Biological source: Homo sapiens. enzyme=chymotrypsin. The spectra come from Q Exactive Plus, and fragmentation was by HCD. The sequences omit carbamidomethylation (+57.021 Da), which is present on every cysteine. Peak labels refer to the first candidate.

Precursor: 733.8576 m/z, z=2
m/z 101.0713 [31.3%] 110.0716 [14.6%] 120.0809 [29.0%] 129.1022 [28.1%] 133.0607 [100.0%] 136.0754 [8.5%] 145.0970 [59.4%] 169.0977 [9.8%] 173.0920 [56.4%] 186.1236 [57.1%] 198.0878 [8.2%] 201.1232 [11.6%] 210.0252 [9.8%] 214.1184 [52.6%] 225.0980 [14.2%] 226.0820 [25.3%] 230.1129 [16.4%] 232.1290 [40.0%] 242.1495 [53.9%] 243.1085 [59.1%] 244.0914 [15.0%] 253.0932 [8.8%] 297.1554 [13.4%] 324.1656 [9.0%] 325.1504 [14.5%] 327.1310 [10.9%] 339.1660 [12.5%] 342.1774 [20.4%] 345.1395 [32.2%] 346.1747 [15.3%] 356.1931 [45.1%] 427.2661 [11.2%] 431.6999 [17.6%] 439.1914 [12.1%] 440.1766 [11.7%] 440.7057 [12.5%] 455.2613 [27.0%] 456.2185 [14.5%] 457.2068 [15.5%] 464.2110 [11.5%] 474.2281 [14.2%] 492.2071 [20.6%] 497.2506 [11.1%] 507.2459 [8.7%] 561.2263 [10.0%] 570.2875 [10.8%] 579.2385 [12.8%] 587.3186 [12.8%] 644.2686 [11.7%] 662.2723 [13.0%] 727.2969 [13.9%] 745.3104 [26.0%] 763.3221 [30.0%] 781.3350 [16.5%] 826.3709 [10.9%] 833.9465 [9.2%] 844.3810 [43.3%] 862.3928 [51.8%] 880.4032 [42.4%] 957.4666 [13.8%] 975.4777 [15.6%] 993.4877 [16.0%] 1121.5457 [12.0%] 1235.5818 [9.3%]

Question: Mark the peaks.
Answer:
133.0607 y1 +N
232.1290 y2 +V
346.1747 y3 +N
474.2281 y4 +Q
587.3186 y5 +I
173.0920 b2 +TA
230.1129 b3 +G
345.1395 b4 +D
492.2071 b5 +F
579.2385 b6 +S
781.3350 b8 +TT
880.4032 b9 +V
993.4877 b10 +I
1121.5457 b11 +Q
1235.5818 b12 +N
214.1184 y2-H2O
456.2185 y4-H2O
457.2068 y4-NH3
570.2875 y5-NH3
327.1310 b4-H2O
561.2263 b6-H2O
662.2723 b7-H2O
763.3221 b8-H2O
862.3928 b9-H2O
975.4777 b10-H2O
145.0970 a2
464.2110 a5
201.1232 internal TV
242.1495 internal IQ
243.1085 internal QN
244.0914 internal AGD
342.1774 internal QNV
356.1931 internal IQN
455.2613 internal VIQN
101.0713 Imm-Q
120.0809 Imm-F

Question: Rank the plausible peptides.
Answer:
1) TAGDFSTTVIQNVN, near certain

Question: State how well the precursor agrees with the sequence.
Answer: -2.9 ppm, based on a calculated m/z of 733.8597.